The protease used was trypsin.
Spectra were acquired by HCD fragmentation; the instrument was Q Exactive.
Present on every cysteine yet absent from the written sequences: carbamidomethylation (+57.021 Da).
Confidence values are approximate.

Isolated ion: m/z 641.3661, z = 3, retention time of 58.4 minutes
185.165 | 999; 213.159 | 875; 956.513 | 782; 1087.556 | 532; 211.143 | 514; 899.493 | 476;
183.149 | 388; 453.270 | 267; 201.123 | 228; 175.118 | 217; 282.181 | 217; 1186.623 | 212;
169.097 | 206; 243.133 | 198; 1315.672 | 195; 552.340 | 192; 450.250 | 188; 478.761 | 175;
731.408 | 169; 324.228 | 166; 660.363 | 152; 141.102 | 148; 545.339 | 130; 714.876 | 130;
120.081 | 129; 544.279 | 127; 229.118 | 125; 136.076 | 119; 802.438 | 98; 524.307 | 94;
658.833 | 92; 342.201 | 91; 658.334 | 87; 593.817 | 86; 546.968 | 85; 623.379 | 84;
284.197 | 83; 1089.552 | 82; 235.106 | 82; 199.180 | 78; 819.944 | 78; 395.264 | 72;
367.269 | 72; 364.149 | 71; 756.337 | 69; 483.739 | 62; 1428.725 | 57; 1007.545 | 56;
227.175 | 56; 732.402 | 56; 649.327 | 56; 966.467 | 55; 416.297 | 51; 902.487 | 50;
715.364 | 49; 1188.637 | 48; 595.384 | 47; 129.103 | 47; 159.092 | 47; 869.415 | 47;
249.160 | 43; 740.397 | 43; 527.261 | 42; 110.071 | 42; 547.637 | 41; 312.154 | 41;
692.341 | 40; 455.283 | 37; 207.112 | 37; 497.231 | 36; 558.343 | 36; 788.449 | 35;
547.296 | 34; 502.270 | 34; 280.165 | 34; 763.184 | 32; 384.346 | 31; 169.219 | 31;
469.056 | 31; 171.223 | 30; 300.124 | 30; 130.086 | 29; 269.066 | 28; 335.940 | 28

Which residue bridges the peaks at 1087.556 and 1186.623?
The spacing of 99.067 matches valine (V), whose residue mass is 99.068.

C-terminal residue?
The residue is arginine (R).

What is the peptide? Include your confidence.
{"LVAPLIEVMGPAADELKR": "very strong, 99%"}

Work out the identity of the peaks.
{"185.165": "a2", "213.159": "b2", "956.513": "y9", "1087.556": "y10", "211.143": "internal-PL", "899.493": "y8", "183.149": "internal-PL-CO", "453.270": "internal-PLIE", "201.123": "internal-EV-CO", "175.118": "y1", "282.181": "internal-APL", "1186.623": "y11", "169.097": "internal-AP", "243.133": "internal-IE", "1315.672": "y12", "552.340": "internal-PLIEV", "450.250": "y8++", "478.761": "y9++", "731.408": "y6", "324.228": "internal-PLI", "660.363": "y5", "141.102": "internal-AP-CO", "545.339": "y4", "714.876": "y13++", "544.279": "y10++", "229.118": "internal-EV", "802.438": "y7", "658.833": "y12++ isotope", "342.201": "internal-IEV", "658.334": "y12++", "593.817": "y11++", "546.968": "y15+++", "284.197": "b3", "199.180": "internal-LI-CO", "819.944": "y15++", "395.264": "internal-APLI", "227.175": "internal-LI", "649.327": "y12-H2O++", "416.297": "y3", "455.283": "internal-LIEV"}